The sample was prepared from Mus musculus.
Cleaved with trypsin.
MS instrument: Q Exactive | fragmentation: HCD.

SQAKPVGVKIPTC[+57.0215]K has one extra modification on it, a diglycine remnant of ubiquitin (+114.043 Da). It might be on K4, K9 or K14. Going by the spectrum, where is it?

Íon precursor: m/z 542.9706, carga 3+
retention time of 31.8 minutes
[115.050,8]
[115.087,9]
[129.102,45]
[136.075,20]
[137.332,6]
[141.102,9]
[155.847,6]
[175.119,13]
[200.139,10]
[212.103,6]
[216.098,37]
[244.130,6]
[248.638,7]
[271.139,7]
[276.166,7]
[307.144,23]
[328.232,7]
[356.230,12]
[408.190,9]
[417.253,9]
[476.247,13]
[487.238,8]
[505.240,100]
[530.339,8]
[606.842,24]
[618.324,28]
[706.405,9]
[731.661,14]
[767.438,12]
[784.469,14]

Site: K9. Peptide: SQAKPVGVK[+114.0429]IPTC[+57.0215]K. ion(s): y10(2+) at 606.842 and b8 at 767.438 | fits: K9 | does not fit: K4. The assignment to K9 agrees with y2 at 307.144, y4 at 505.240 and y5 at 618.324, while the assignment to K14 does not.

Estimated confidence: 99%
Identified fragments: 129.102 (y1-H2O); 200.139 (internal AK); 216.098 (b2); 307.144 (y2); 328.232 (internal K[+114.0429]I-CO); 356.230 (internal K[+114.0429]I); 408.190 (y3); 487.238 (y4-H2O); 505.240 (y4); 606.842 (y10(2+)); 618.324 (y5); 706.405 (y12(2+)); 767.438 (b8)